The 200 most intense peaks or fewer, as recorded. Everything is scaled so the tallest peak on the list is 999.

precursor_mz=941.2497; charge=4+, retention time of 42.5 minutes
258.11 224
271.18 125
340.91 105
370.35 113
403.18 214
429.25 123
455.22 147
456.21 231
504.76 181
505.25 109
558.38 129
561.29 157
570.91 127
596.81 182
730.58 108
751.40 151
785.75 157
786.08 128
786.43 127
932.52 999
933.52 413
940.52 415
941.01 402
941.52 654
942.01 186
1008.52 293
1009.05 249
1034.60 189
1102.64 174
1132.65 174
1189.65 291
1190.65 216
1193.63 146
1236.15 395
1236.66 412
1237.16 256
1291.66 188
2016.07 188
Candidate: EQPAPSADLVIAVPDSGVPAAIGFAQASGIPYDVGLIR
Assignment confidence: 60%
Neutral mass: 3760.970 Da
Labelled peaks:
258.11  b2+
271.18  y2-NH3+
456.21  int. PDSGV
932.52  y8+
933.52  y8+ M+1
1008.52  b10+
1102.64  y10+
1189.65  y11+
1190.65  y11+ M+1
1236.15  y25++
1291.66  b13+
2016.07  y20+

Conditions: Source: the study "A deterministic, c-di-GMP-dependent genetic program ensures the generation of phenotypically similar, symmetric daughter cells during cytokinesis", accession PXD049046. Sampled organism(s): Myxococcus xanthus. Recorded for this sample: material: cells; treatment: biotin 100 µM and cephalexin 35 µg/ml; time: 4 h; medium: 1% CTT liquid medium; extract: streptavidin enrichment of biotinylated proteins, on-bead tryptic digest. Proteins were digested with trypsin. MS instrument: Orbitrap Exploris 480 | fragmentation: HCD.